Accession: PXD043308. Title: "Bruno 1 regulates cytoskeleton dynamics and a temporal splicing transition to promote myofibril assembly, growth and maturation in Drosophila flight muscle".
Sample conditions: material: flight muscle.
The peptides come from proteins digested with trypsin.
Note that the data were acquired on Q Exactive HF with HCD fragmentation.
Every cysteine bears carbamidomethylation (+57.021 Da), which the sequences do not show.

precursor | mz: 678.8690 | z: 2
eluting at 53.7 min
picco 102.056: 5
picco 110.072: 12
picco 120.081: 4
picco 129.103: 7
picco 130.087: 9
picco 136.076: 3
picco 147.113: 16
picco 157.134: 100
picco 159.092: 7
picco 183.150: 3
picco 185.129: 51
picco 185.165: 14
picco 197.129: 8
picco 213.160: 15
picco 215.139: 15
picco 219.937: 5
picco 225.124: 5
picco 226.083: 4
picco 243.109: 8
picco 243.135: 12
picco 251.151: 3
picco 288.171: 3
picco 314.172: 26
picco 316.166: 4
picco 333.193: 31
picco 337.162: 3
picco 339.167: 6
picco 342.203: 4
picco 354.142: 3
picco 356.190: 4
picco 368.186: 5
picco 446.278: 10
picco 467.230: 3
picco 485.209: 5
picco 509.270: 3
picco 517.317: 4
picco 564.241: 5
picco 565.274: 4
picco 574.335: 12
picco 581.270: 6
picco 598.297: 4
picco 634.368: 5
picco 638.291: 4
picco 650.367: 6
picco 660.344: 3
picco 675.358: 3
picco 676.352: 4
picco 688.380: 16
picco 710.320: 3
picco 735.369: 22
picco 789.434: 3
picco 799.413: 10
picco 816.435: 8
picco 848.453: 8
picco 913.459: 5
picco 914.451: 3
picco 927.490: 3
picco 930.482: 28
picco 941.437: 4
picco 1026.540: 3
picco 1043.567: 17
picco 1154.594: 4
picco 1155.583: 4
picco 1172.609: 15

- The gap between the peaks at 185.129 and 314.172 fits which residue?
  A difference of 129.043 is observed; it matches glutamate (E), residue mass 129.043.

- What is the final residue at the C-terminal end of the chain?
  K = lysine.

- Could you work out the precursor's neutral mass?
  Subtract 1.00728 from the m/z and multiply the result by 2: 1355.723 Da.

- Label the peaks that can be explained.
  147.113 → y1 +K
333.193 → y2 +W
446.278 → y3 +I
517.317 → y4 +A
574.335 → y5 +G
688.380 → y6 +N
816.435 → y7 +Q
930.482 → y8 +N
1043.567 → y9 +L
1172.609 → y10 +E
185.129 → b2 +AI
314.172 → b3 +E
129.103 → y1-H2O
130.087 → y1-NH3
316.166 → y2-NH3
799.413 → y7-NH3
913.459 → y8-NH3
1026.540 → y9-NH3
1154.594 → y10-H2O
1155.583 → y10-NH3
157.134 → a2
215.139 → int IE-CO
225.124 → int IE-H2O
243.109 → int NQ
243.135 → int IE
102.056 → imm E
159.092 → imm W

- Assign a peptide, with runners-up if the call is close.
  1. AIELNQNGAIWK: 99%

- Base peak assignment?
  Ion a2 is the peak at m/z 157.134: the first 2 residues (AI), charge 1+, minus CO.

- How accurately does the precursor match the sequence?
  The error is +2.7 ppm, given a calculated m/z of 678.8672.